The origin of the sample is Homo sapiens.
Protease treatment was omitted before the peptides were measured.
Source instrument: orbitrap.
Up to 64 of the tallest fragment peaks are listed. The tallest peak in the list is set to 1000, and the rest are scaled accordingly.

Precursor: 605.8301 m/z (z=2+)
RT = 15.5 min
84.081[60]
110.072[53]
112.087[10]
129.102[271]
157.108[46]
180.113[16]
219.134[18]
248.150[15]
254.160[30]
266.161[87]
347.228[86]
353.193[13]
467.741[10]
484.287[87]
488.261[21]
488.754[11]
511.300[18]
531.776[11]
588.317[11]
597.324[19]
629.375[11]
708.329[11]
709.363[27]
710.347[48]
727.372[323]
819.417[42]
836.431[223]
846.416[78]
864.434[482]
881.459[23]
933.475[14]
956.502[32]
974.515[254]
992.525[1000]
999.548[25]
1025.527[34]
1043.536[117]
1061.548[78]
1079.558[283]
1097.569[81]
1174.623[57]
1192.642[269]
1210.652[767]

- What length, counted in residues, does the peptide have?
  The peptide is 10 residues long.

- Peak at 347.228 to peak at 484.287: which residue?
  That is a gap of 137.059, so it matches histidine (H) (residue mass 137.059).

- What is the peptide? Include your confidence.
  1) RPKETDHKSL (99%)

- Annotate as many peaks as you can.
  imm(K-NH3): 84.081
imm(H): 110.072
imm(R-NH3): 112.087
y2: 219.134
b2: 254.160
HK internal: 266.161
y3: 347.228
HKS internal: 353.193
y4: 484.287
b4: 511.300
PKETDH internal: 708.329
b6-H2O: 709.363
b6-NH3: 710.347
b6: 727.372
a7: 836.431
b7-H2O: 846.416
b7: 864.434
b8-H2O: 974.515
b8: 992.525
b9-H2O: 1061.548
b9: 1079.558
parent: 1210.652

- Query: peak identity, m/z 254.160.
  The peak at m/z 254.160 belongs to b2, i.e. the first 2 residues (RP), charge 1+.

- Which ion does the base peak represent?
  The annotation at m/z 992.525 is b8, which stands for the first 8 residues (RPKETDHK), charge 1+.

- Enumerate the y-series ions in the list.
  y2, y3 and y4.